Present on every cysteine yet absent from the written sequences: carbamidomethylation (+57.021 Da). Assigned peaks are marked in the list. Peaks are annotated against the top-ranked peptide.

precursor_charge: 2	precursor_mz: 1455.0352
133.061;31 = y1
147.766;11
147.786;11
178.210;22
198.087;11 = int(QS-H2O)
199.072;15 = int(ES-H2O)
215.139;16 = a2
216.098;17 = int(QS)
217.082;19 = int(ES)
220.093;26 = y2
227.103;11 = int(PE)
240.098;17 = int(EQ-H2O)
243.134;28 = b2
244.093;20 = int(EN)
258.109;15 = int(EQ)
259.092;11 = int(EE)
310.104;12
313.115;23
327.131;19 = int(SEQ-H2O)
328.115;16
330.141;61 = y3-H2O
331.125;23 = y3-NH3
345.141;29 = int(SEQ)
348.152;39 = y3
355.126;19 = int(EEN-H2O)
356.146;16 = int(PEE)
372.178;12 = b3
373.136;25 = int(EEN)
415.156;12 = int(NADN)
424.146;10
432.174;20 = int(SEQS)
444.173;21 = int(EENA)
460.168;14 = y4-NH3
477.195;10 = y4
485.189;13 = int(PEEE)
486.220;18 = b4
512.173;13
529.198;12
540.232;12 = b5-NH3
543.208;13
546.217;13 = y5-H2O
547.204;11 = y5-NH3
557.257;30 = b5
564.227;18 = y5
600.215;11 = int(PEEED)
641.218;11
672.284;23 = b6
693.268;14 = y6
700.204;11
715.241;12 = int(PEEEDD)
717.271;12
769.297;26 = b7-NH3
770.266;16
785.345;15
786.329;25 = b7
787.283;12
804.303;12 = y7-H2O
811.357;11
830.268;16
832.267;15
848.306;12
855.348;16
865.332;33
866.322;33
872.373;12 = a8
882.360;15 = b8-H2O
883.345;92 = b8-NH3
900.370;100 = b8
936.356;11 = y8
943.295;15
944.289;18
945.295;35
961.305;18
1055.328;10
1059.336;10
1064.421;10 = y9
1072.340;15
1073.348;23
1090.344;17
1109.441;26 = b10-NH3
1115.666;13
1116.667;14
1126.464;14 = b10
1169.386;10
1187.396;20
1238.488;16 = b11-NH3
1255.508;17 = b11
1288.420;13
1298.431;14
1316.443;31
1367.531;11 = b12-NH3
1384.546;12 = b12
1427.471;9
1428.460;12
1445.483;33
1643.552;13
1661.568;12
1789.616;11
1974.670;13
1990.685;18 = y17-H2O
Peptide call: IEENADNNPEEEDDDDQNEESEQSN isolated at M+1
Probability correct: 0.90
PTMs: none; Monoisotopic mass: 2907.0558 Da; Matched intensity: 61%; Bonds covered: 18 of 24

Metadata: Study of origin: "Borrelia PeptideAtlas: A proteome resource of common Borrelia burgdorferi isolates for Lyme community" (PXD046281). Species: Borreliella burgdorferi. Cultured spirochetes; membrane proteins enriched by surface biotinylation, total proteome fractionated by high pH reversed-phase chromatography; tryptic digests analysed by LC-MS/MS (Q Exactive and other instruments). Sample details: run type: fraction series; strain: B31-5A4; extract: total proteome, high pH reversed-phase fractionation; fraction: fraction 3.